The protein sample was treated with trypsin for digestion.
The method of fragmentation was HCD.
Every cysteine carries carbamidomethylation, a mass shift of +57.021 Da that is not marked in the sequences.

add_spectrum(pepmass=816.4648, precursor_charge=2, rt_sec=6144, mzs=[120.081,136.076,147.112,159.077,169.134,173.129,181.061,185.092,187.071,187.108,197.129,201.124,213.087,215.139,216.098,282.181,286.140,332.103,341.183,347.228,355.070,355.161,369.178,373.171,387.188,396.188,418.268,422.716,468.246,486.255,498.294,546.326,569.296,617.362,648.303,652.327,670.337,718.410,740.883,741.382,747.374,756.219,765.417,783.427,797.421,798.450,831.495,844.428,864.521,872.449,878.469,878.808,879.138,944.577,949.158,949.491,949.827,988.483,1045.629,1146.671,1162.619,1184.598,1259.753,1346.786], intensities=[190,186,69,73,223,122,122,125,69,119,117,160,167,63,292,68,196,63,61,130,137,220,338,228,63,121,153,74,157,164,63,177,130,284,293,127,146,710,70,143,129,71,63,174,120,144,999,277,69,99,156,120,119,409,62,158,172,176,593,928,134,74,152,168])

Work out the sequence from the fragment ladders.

The precursor, m/z 816.4648 with charge state 2+, has neutral mass 1630.915 Da.

y ions in order from the C-terminus, measured from water plus a proton (19.018):
y1 147.112: +128.094 = K
y3 347.228: +200.116 = a gap that could be L/I + S, or T + V
y4 418.268: +71.040 = A
y5 546.326: +128.058 = Q
y6 617.362: +71.036 = A
y7 718.410: +101.048 = T
y8 831.495: +113.085 = L/I
y9 944.577: +113.082 = L/I
y10 1045.629: +101.052 = T
y11 1146.671: +101.042 = T
y12 1259.753: +113.082 = L/I
y13 1346.786: +87.033 = S
Remaining mass between the last y ion and MH+: 285.14 = a gap that could be E + R, or V + W

b series, N-terminal residue first, counted from a proton (1.007):
b 187.071: +186.064 = a gap that could be W, or A + D, or E + G
b 286.140: +99.069 = V
b 373.171: +87.031 = S
b 486.255: +113.084 = L/I

Reading, N- to C-terminus: <186.064>VSLTTLLTAQA<200.116>K (unresolved stretches are given as masses). Each L may be isoleucine.

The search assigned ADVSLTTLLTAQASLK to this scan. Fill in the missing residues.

AD weighs 186.064, for the gap of 186.064.
SL weighs 200.116, for the gap of 200.116.
The whole peptide comes to 1630.914 Da, against 1630.915 measured.

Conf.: 0.99
Assigned peaks: 147.112 = y1; 159.077 = a2; 173.129 = int(SL-CO); 187.071 = b2; 187.108 = int(VS); 197.129 = int(LT-H2O); 201.124 = int(SL); 215.139 = int(LT); 286.140 = b3; 347.228 = y3; 355.161 = b4-H2O; 373.171 = b4; 418.268 = y4; 468.246 = b5-H2O; 486.255 = b5; 546.326 = y5; 569.296 = b6-H2O; 617.362 = y6; 670.337 = b7-H2O; 718.410 = y7; 783.427 = b8-H2O; 831.495 = y8; 944.577 = y9; 1045.629 = y10; 1146.671 = y11; 1259.753 = y12; 1346.786 = y13